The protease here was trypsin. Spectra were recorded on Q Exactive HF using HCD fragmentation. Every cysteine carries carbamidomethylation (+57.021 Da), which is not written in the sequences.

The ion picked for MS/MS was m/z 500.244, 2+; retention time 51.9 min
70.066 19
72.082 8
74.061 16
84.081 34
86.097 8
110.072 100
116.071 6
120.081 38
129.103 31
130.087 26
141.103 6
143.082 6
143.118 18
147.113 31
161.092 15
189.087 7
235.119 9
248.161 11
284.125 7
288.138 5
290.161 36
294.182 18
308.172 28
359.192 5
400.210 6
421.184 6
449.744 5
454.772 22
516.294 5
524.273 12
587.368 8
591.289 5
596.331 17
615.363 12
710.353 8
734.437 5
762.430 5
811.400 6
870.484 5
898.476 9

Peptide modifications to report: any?
No, none.

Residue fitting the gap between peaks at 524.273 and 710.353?
Delta = 186.080; match: tryptophan (W) (residue mass 186.079).

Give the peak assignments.
- imm. F, 120.081
- imm. K-NH3, 84.081
- y1-H2O, 129.103
- y1, 147.113
- y1-NH3, 130.087
- a1, 74.061
- a2, 161.092
- y4, 524.273
- y2, 248.161
- y5, 710.353
- b2, 189.087
- y6, 811.400
- y3-H2O, 359.192

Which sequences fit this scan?
1. TSTWFETK [very high, 99%]

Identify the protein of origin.
Uncharacterized protein (PBR_2581, D8DYT6), residues 5 to 12.

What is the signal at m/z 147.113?
m/z 147.113, ion y1, the last residue (K), charge 1+.

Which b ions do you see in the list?
b2.

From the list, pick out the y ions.
y1, y2, y4, y5 and y6.